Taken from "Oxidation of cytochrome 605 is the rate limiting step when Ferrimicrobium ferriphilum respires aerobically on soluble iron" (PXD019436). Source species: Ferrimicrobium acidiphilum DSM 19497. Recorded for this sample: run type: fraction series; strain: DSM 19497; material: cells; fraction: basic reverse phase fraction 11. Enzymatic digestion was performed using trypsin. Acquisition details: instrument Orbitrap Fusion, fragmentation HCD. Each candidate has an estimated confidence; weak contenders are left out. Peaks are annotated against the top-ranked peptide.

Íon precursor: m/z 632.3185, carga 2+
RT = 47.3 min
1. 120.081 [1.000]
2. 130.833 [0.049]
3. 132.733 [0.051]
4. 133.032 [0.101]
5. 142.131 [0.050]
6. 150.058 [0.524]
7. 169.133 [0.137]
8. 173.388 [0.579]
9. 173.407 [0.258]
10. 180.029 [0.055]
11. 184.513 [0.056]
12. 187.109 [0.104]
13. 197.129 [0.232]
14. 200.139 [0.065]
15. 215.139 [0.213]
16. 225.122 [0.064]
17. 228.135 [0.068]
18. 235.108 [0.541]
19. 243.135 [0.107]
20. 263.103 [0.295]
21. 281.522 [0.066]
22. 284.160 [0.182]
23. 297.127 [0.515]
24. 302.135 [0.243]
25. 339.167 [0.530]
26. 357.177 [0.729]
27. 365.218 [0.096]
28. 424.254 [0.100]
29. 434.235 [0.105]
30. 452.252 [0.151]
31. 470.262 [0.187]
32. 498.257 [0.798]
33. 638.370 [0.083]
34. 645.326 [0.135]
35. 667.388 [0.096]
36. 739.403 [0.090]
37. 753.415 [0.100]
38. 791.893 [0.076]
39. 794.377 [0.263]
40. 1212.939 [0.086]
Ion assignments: F immonium = 120.08, int PVSVD = 498.26, b3+ = 357.18, int DF-CO = 235.11, b3-H2O+ = 339.17, y1+ = 150.06, y2+ = 297.13, int DF = 263.10, y7+ = 794.38, int SVD = 302.14, int PV = 197.13, a2+ = 215.14, b4+ = 470.26, int PVS = 284.16, b4-H2O+ = 452.25, int PV-CO = 169.13, int PVSVDF = 645.33, b2+ = 243.14, int VS = 187.11, b7+ = 753.42, int NLPV = 424.25, int IN = 228.14, int IN-CO = 200.14, b2-H2O+ = 225.12
Top hit: EINLPVSVDFM
ID confidence: 99%
Next best: nothing close
Molecular formula: C57H90N12O18S
Calculated monoisotopic mass: 1262.6217 Da
Explained intensity: 79%
Bonds covered: 6 of 10
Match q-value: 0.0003
Organism: Ferrimicrobium acidiphilum
Precursor neutral mass: 1262.622 Da
Residues whose order the peaks leave open: E1-I2, P5-S7, V8-D9